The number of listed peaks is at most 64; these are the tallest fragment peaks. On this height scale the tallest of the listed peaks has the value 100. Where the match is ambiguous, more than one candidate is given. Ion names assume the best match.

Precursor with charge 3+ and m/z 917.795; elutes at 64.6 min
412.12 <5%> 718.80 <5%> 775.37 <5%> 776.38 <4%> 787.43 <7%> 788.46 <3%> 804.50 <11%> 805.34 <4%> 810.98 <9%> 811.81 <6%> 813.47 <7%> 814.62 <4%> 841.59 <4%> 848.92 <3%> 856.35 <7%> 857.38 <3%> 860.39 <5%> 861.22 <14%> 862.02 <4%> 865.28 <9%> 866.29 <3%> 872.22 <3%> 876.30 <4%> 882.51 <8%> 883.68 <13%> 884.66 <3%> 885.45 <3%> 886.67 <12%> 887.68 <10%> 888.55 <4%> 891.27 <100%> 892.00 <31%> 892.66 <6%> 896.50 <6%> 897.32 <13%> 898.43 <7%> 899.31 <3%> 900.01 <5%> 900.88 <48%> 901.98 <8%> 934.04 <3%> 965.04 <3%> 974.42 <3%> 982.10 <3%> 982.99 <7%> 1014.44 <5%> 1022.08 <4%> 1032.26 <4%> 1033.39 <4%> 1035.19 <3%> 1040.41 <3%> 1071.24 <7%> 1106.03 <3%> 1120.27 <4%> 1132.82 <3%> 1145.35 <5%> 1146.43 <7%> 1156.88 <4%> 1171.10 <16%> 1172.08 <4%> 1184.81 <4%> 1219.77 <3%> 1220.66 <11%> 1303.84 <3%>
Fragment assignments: y4 = 412.12 | y8 = 885.45 | y15²⁺ = 865.28 | b14²⁺ = 810.98 | b16²⁺ = 934.04 | b19²⁺ = 1106.03 | a8 = 882.51
Possible identities:
* (cam)-ALEATTEHIRQELAVFC(cam)SPEPPAK (0.15)
* ALEATTEH(cam)IRQELAVFC(cam)SPEPPAK (0.15)
* ALEATTE(cam)HIRQELAVFC(cam)SPEPPAK (0.05)
Too few site-determining ions to place the modification firmly.

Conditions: The enzyme used for digestion was trypsin. MS2 fragmentation method: CID. MS2 resolution: low (0.5 m/z tolerance).